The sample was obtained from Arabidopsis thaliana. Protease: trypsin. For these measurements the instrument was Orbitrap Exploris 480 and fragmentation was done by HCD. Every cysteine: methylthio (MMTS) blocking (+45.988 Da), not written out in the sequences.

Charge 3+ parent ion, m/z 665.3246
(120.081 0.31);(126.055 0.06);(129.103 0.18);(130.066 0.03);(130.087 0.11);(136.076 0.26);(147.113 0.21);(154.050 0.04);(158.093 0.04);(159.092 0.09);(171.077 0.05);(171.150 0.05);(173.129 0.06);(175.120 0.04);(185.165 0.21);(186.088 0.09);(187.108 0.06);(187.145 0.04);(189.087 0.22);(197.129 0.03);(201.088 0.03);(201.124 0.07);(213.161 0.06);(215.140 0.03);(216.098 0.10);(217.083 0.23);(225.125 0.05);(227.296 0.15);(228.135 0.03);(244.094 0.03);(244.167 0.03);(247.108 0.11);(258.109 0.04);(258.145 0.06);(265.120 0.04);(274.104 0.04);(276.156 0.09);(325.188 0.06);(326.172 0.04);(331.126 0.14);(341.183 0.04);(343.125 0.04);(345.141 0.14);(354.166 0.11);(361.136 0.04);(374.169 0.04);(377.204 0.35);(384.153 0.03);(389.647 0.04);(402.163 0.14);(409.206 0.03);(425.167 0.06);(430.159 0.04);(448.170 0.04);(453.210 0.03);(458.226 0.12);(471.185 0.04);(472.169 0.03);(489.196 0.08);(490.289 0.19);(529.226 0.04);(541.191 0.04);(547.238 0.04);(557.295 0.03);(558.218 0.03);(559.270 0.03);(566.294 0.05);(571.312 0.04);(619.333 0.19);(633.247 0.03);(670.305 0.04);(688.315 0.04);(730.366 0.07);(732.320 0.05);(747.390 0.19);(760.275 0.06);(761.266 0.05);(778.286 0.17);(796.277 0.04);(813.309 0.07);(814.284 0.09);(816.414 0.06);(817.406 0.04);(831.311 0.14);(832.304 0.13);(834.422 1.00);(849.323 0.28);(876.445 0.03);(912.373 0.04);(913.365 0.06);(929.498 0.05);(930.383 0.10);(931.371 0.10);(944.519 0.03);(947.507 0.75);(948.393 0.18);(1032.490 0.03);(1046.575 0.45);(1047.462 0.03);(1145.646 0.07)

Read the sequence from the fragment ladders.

For precursor m/z 665.3246 and charge 3+: neutral mass 1992.952 Da.

Stepping through the y ions from the C-terminus, beginning from water plus a proton (19.018):
y1 147.113: +128.095 = K
y2 276.156: +129.043 = E
y3 377.204: +101.048 = T
y4 490.289: +113.085 = L/I
y5 619.333: +129.044 = E
y6 747.390: +128.057 = Q
y7 834.422: +87.032 = S
y8 947.507: +113.085 = L/I
y9 1046.575: +99.068 = V
y10 1145.646: +99.071 = V
Taking the last y ion from MH+ leaves 848.31 = an unread stretch

b ions: N-terminus first, starting mass one proton (1.007):
b2 217.083: +216.076 = possibly D + T, or E + S (order not shown)
b3 331.126: +114.043 = N
b4 402.163: +71.037 = A
b5 489.196: +87.033 = S
b 778.286: +289.090 = an unread stretch
b 849.323: +71.037 = A
b 948.393: +99.070 = V
b 1047.462: +99.069 = V

From these steps alone: {216.076}NAS{289.090}AVVLSQELTEK. L is written for L/I.

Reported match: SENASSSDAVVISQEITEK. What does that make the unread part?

216.076 = SE (calculated 216.075)
289.090 = SSD (calculated 289.091)
Calculated mass 1992.949 Da; observed 1992.952 Da.

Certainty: 99%
Fragment matches:
* 147.113 = y1
* 276.156 = y2
* 377.204 = y3
* 490.289 = y4
* 619.333 = y5
* 747.390 = y6
* 834.422 = y7
* 947.507 = y8
* 1046.575 = y9
* 1145.646 = y10
* 217.083 = b2
* 331.126 = b3
* 402.163 = b4
* 489.196 = b5
* 778.286 = b8
* 849.323 = b9
* 948.393 = b10
* 1047.462 = b11
* 129.103 = y1-H2O
* 130.087 = y1-NH3
* 258.145 = y2-H2O
* 730.366 = y6-NH3
* 816.414 = y7-H2O
* 409.206 = y7-NH3(2+)
* 929.498 = y8-H2O
* 384.153 = b4-H2O
* 471.185 = b5-H2O
* 472.169 = b5-NH3
* 558.218 = b6-H2O
* 760.275 = b8-H2O
* 761.266 = b8-NH3
* 831.311 = b9-H2O
* 832.304 = b9-NH3
* 930.383 = b10-H2O
* 931.371 = b10-NH3
* 189.087 = a2
* 374.169 = a4
* 158.093 = internal NA-CO
* 173.129 = internal IS-CO
* 185.165 = internal VI-CO
* 186.088 = internal NA
* 187.145 = internal IT-CO
* 197.129 = internal IT-H2O
* 201.124 = internal IS
* 213.161 = internal VI
* 215.140 = internal IT
* 216.098 = internal SQ
* 244.094 = internal EN
* 258.109 = internal QE
* 274.104 = internal SDA
* 345.141 = internal SQE
* 361.136 = internal SSDA
* 458.226 = internal ISQE